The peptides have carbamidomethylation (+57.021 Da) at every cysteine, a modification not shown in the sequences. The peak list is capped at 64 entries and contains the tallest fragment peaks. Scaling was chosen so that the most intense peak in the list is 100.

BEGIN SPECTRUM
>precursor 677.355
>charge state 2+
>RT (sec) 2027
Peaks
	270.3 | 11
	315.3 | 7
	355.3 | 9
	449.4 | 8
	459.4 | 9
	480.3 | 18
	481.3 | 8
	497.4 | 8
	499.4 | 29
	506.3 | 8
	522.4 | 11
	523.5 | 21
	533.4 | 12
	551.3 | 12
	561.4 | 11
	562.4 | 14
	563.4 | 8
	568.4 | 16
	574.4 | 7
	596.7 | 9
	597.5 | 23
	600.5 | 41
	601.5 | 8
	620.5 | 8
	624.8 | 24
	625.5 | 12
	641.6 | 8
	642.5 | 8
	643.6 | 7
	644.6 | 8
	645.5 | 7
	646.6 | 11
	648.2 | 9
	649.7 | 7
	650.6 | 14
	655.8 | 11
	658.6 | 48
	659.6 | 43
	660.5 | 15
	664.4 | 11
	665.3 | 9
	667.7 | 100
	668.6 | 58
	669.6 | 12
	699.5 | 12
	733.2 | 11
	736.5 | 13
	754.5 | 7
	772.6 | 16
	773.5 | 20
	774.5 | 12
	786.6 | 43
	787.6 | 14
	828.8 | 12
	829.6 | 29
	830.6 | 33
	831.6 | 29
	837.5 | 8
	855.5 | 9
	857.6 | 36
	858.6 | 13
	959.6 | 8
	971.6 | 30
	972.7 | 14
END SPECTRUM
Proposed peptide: PGDLNASVTPSPAK
Reliability: 99%
Also possible: none
PTMs: none; Calculated monoisotopic mass: 1352.6936 Da; Backbone bonds with an ion: 8 of 13; Observed mass: 1352.695 Da; Order taken from the database: P1-D3, P10-S11, P12-K14
Interpreted peaks: 270.3 is b_3, 315.3 is y_3, 355.3 is a_4, 480.3 is b_5-17, 497.4 is b_5, 499.4 is y_5, 551.3 is b_6-17, 568.4 is b_6, 600.5 is y_6, 601.5 is y_6+i, 699.5 is y_7, 736.5 is b_8-18, 754.5 is b_8, 786.6 is y_8, 787.6 is y_8+i, 837.5 is b_9-18, 855.5 is b_9, 857.6 is y_9, 858.6 is y_9+i, 971.6 is y_10, 972.7 is y_10+i

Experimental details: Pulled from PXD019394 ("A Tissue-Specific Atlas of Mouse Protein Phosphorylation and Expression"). Species sampled: Mus musculus. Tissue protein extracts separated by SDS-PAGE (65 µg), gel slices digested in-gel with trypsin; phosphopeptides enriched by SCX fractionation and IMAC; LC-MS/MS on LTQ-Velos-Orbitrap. Proteolysis was carried out with trypsin. Fragmentation mode: CID. MS2 resolution: low (0.5 m/z tolerance).